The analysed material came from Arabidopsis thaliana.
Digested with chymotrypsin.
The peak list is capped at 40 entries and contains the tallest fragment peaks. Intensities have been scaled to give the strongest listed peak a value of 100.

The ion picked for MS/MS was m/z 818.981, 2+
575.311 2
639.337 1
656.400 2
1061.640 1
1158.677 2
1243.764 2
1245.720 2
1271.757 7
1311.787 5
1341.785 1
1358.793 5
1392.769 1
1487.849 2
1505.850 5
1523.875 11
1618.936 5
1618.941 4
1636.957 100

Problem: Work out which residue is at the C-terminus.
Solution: It is leucine or isoleucine (L/I).

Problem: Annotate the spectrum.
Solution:
656.40,y11²⁺
1061.64,y9
1158.68,b10
1243.76,a11
1271.76,b11
1311.79,y11
1358.79,b12
1487.85,b13-H2O
1505.85,b13
1523.88,y13
1636.96,precursor

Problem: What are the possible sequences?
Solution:
- IPDHIKRQLGLSFL - high, 99%

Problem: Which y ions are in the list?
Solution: y9, y11 and y13.